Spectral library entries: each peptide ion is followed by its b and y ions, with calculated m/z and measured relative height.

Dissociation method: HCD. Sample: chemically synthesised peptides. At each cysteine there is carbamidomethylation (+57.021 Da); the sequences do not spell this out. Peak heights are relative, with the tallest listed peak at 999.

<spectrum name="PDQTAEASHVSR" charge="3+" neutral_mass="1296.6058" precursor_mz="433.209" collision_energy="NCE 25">
<mz_values>175.119 213.087 249.643 262.151 293.159 328.677 341.146 361.219 393.199 428.717 469.204 479.241 498.278 513.230 543.270 562.254 585.310 600.784 642.273 656.347 713.310 785.390 800.342 856.427 957.475</mz_values>
<intensity_values>54 425 206 180 163 260 210 313 147 388 147 601 270 73 446 28 215 999 133 211 65 220 49 197 128</intensity_values>
<ann>"y1" "b2" "y4^2+" "y2" "y5^2+" "y6^2+" "b3" "y3" "y7^2+" "y8^2+" "b9^2+" "y9^2+" "y4" "b5" "y10^2+" "b11^2+" "y5" "y11^2+" "b6" "y6" "b7" "y7" "b8" "y8" "y9"</ann>
</spectrum>

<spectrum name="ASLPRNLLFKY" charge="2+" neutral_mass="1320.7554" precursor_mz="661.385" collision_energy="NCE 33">
<mz_values>159.076 182.081 310.176 376.724 457.245 525.314 525.808 570.329 570.848 582.350 625.866 639.357 752.441 865.525 953.557 1012.594 1050.609 1140.689 1163.693</mz_values>
<intensity_values>44 65 419 50 93 27 56 26 20 22 25 75 309 962 15 999 169 53 14</intensity_values>
<ann>"b2" "y1" "y2" "b7^2+" "y3" "b5" "y8^2+" "y4" "b10^2+" "y9^2+" "y10^2+" "b6" "b7" "b8" "y7" "b9" "y8" "b10" "y9"</ann>
</spectrum>

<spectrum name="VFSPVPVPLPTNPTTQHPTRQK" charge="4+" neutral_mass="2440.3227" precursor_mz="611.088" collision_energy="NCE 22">
<mz_values>147.113 247.144 334.176 431.229 498.273 502.599 530.297 572.644 597.323 627.350 629.373 638.018 654.344 703.392 704.868 726.419 732.403 753.395 809.937 858.463 936.555 956.524</mz_values>
<intensity_values>48 120 46 39 19 363 258 598 164 165 23 91 47 74 66 281 139 999 91 724 48 87</intensity_values>
<ann>"y1" "b2" "b3" "b4" "y8^2+" "y13^3+" "b5" "y15^3+" "y10^2+" "b6" "y5" "y17^3+" "y11^2+" "y19^3+" "y12^2+" "b7" "y20^3+" "y13^2+" "y14^2+" "y15^2+" "b9" "y17^2+"</ann>
</spectrum>

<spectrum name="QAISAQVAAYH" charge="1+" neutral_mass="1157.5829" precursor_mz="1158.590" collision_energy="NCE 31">
<mz_values>156.077 200.103 313.187 319.140 390.177 400.219 461.214 471.256 560.283 599.315 688.341 698.383 759.378 769.420 840.457 846.410 959.495 1003.521 1030.532</mz_values>
<intensity_values>999 305 401 746 628 300 993 414 602 440 172 367 172 342 368 324 125 144 40</intensity_values>
<ann>"y1" "b2" "b3" "y2" "y3" "b4" "y4" "b5" "y5" "b6" "y6" "b7" "y7" "b8" "b9" "y8" "y9" "b10" "y10"</ann>
</spectrum>

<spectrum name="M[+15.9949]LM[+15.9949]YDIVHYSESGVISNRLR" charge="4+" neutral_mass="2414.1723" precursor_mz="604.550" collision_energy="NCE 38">
<mz_values>175.119 261.127 288.203 501.296 506.599 565.817 577.316 609.333 615.659 645.379 690.865 719.025 759.395 808.929 865.471 922.984</mz_values>
<intensity_values>500 266 57 153 425 124 84 695 186 96 999 83 724 333 155 89</intensity_values>
<ann>"y1" "b2" "y2" "y9^2+" "y13^3+" "y10^2+" "y15^3+" "y11^2+" "y16^3+" "y5" "y12^2+" "y18^3+" "y13^2+" "y14^2+" "y15^2+" "y16^2+"</ann>
</spectrum>

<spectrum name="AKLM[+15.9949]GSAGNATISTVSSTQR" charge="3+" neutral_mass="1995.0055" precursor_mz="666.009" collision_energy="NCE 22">
<mz_values>175.119 200.139 303.178 313.223 339.182 389.706 404.225 423.711 433.222 459.229 460.259 489.764 491.257 509.753 517.280 540.288 566.295 575.807 578.289 604.312 609.811 660.335 661.339 675.349 677.358 709.869 732.371 753.385 778.405 846.414 847.425 865.437 917.451 978.521 1018.499 1079.569 1131.583 1218.615 1319.662</mz_values>
<intensity_values>30 42 39 9 21 33 88 39 63 155 27 82 298 355 9 27 229 8 999 20 171 438 16 20 424 62 17 94 317 44 56 875 86 174 175 58 65 26 10</intensity_values>
<ann>"y1" "b2" "y2" "b3" "y6^2+" "y7^2+" "y3" "b9^2+" "y8^2+" "b10^2+" "b4" "y9^2+" "y4" "b11^2+" "b5" "y10^2+" "b12^2+" "y11^2+" "y5" "b6" "b13^2+" "b14^2+" "y13^2+" "b7" "y6" "b15^2+" "b8" "b16^2+" "y7" "b9" "b18^2+" "y8" "b10" "y9" "b11" "y10" "b12" "b13" "b14"</ann>
</spectrum>

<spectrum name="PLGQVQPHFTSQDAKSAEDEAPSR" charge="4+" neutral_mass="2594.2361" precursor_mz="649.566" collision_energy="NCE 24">
<mz_values>211.144 268.166 359.204 429.235 430.241 502.769 545.262 553.293 559.283 580.781 598.304 638.294 641.318 658.305 674.310 679.661 718.352 734.014 745.840 746.354 753.870 795.707 796.363 803.353 833.402 869.898 961.422 986.953</mz_values>
<intensity_values>230 46 61 115 75 56 59 72 107 383 168 59 179 160 64 65 208 137 96 80 118 999 902 61 387 116 116 101</intensity_values>
<ann>"b2" "b3" "y3" "b8^2+" "y4" "b9^2+" "y10^2+" "b10^2+" "y5" "y11^2+" "b17^3+" "y12^2+" "b18^3+" "y18^3+" "y6" "b19^3+" "b13^2+" "y20^3+" "y14^2+" "b21^3+" "b14^2+" "y22^3+" "y15^2+" "y7" "y23^3+" "y16^2+" "y9" "y18^2+"</ann>
</spectrum>

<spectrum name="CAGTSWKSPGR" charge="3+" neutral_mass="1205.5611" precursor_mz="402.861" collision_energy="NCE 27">
<mz_values>165.100 175.119 208.616 232.075 232.140 272.664 289.096 329.193 365.703 390.144 409.219 416.225 459.743 477.176 488.254 523.773 544.320 663.255 730.399 817.432</mz_values>
<intensity_values>60 125 39 122 32 81 46 493 88 22 220 883 96 26 999 597 391 10 99 46</intensity_values>
<ann>"y3^2+" "y1" "y4^2+" "b2" "y2" "y5^2+" "b3" "y3" "y6^2+" "b4" "y7^2+" "y4" "y8^2+" "b5" "y9^2+" "y10^2+" "y5" "b6" "y6" "y7"</ann>
</spectrum>

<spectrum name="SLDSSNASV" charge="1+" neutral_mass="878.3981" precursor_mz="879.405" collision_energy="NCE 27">
<mz_values>201.123 205.118 276.155 316.150 390.198 403.182 477.230 490.214 564.262 604.257 675.294 679.289 762.326 792.373</mz_values>
<intensity_values>63 33 21 128 108 123 97 80 66 171 999 74 273 9</intensity_values>
<ann>"b2" "y2" "y3" "b3" "y4" "b4" "y5" "b5" "y6" "b6" "b7" "y7" "b8" "y8"</ann>
</spectrum>

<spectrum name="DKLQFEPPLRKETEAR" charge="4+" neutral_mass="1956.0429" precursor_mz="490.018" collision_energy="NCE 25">
<mz_values>244.129 246.156 316.674 357.213 367.196 381.195 399.563 429.721 478.248 485.272 491.600 501.788 528.291 534.286 550.315 571.981 598.841 632.340 663.362 733.384 736.896 761.383</mz_values>
<intensity_values>35 27 11 21 38 50 394 6 7 95 12 14 26 12 267 33 999 127 39 7 52 71</intensity_values>
<ann>"b2" "y2" "b5^2+" "b3" "y6^2+" "b6^2+" "y10^3+" "b7^2+" "b8^2+" "b4" "y12^3+" "y8^2+" "b13^3+" "y13^3+" "y9^2+" "y14^3+" "y10^2+" "b5" "y11^2+" "y6" "y12^2+" "b6"</ann>
</spectrum>

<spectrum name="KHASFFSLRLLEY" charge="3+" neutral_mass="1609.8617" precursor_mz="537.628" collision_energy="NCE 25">
<mz_values>182.081 266.161 286.153 311.124 359.687 403.203 424.208 459.745 520.792 571.299 594.327 594.338 650.880 693.393 715.401 718.367 741.891 805.399 806.477 893.509 1040.578</mz_values>
<intensity_values>433 18 10 47 70 28 6 7 9 25 101 101 423 32 999 22 9 5 30 69 6</intensity_values>
<ann>"y1" "b2" "b5^2+" "y2" "b6^2+" "b7^2+" "y3" "b8^2+" "y8^2+" "b5" "y9^2+" "b10^2+" "b11^2+" "y5" "b12^2+" "b6" "y12^2+" "b7" "y6" "y7" "y8"</ann>
</spectrum>

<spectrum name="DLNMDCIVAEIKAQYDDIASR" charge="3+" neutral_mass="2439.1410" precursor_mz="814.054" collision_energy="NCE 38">
<mz_values>175.119 229.118 333.188 343.161 446.272 561.299 676.326 740.376 839.389 926.467 967.448 1038.485 1166.580 1279.664 1408.707 1479.744 1578.812</mz_values>
<intensity_values>400 528 230 347 480 511 177 203 475 170 348 999 445 237 245 404 236</intensity_values>
<ann>"y1" "b2" "y3" "b3" "y4" "y5" "y6" "y13^2+" "y7" "y16^2+" "y8" "y9" "y10" "y11" "y12" "y13" "y14"</ann>
</spectrum>

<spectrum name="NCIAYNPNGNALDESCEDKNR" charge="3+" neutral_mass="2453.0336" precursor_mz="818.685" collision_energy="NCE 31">
<mz_values>175.119 275.081 289.162 388.165 417.257 454.698 459.202 532.284 622.265 633.275 661.326 668.794 736.308 754.326 811.347 821.357 859.874 908.389 916.895 998.427 1004.425 1033.945 1037.432 1090.487 1152.459 1265.543 1336.580 1450.623 1507.644 1621.687 1718.740</mz_values>
<intensity_values>47 713 67 372 159 15 148 58 29 25 45 30 15 80 95 67 999 300 193 119 24 173 189 82 227 159 99 41 94 26 52</intensity_values>
<ann>"y1" "b2" "y2" "b3" "y3" "y7^2+" "b4" "y4" "b5" "y10^2+" "y5" "y11^2+" "b6" "y13^2+" "y14^2+" "y6" "y15^2+" "y7" "y16^2+" "y17^2+" "b9" "y18^2+" "y8" "y19^2+" "y9" "y10" "y11" "y12" "y13" "y14" "y15"</ann>
</spectrum>

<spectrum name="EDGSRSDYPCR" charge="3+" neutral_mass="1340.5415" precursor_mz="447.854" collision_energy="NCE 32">
<mz_values>175.119 216.605 245.077 273.119 298.136 335.150 432.202 455.680 477.217 520.733 549.243 595.266 606.757 710.293 747.290 797.325</mz_values>
<intensity_values>257 241 14 185 16 234 999 21 38 46 440 173 184 34 18 47</intensity_values>
<ann>"y1" "y3^2+" "b2" "b5^2+" "y4^2+" "y2" "y3" "b8^2+" "y7^2+" "y8^2+" "y9^2+" "y4" "y10^2+" "y5" "b7" "y6"</ann>
</spectrum>